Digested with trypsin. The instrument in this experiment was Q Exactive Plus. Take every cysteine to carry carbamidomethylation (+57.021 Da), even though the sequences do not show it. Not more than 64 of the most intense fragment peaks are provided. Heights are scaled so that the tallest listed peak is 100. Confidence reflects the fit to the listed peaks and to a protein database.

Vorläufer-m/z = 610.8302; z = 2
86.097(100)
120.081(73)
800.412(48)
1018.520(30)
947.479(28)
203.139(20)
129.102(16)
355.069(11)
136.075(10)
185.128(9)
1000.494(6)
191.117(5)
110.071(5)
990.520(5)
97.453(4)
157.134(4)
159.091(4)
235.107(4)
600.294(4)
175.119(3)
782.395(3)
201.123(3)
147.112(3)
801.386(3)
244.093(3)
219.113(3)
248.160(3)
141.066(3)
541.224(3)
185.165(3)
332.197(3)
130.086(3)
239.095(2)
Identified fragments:
y_2 +LA: 203.139
b_5: 600.294
b_7 +TV: 800.412
b_8 +F: 947.479
b_9 +A: 1018.520
y_2-H2O: 185.128
b_7-H2O: 782.395
a_9: 990.520
int FA-CO: 191.117
int TV: 201.123
int FA: 219.113
int DQ: 244.093
int FAL: 332.197
imm L/I: 86.097
imm F: 120.081
Potential peptides: {"KLDQDTVFALA": "80%", "none of these": "20%"}
Neutral mass: 1219.646 Da